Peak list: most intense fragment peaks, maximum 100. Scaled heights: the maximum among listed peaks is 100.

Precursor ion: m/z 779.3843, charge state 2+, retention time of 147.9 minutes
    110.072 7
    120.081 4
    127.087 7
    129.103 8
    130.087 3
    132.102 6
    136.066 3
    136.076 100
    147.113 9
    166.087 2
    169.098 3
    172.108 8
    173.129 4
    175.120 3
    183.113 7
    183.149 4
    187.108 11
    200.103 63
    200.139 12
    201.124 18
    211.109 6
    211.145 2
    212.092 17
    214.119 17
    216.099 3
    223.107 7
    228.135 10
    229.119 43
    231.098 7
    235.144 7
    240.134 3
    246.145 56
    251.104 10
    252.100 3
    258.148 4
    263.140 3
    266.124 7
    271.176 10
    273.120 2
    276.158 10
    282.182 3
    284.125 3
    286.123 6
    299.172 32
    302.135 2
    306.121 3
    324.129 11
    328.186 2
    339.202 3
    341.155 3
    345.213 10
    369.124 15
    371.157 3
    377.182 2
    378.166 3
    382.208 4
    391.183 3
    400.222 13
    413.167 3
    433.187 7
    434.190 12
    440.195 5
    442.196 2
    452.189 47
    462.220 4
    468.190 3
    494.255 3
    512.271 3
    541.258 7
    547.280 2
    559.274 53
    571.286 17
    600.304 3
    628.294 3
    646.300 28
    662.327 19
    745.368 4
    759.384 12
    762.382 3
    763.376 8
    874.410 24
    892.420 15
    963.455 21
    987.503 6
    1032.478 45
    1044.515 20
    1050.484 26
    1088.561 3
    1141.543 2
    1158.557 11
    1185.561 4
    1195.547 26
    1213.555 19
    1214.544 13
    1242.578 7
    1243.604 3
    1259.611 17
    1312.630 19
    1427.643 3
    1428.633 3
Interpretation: [Carbamyl]-GVVTNGLDLSPADEK
ID confidence: 0.90
Modified residues: carbamylation on the N-terminus; Molecular formula: C65H108N18O26; Mass error: -9.1 ppm; Intensity explained: 34%; Source protein: Neurofilament medium polypeptide (NEFM, P07197); Protein positions: 828-842; Species: Homo sapiens
Labelled peaks: 129.10 y1-H2O, 130.09 y1-NH3, 147.11 y1, 172.11 a2, 200.10 b2, 258.15 y2-H2O, 271.18 a3, 273.12 internal TNG, 276.16 y2, 284.13 internal PAD, 299.17 b3, 371.16 internal SPAD, 382.21 b4-H2O, 391.18 y3, 400.22 b4, 413.17 internal PADE, 462.22 y4, 494.26 y9++, 541.26 y5-H2O, 559.27 y5, 571.29 b6, 628.29 y6-H2O, 646.30 y6, 759.38 y7, 874.41 y8, 987.50 y9, 1044.52 y10, 1141.54 y11-NH3, 1158.56 y11, 1242.58 y12-NH3, 1259.61 y12

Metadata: This one is from Homo sapiens. Sample conditions: strain: HEK293T; material: cells; method: Q Exactive, data-dependent MS/MS. Cleaved with trypsin. Dissociation method: HCD.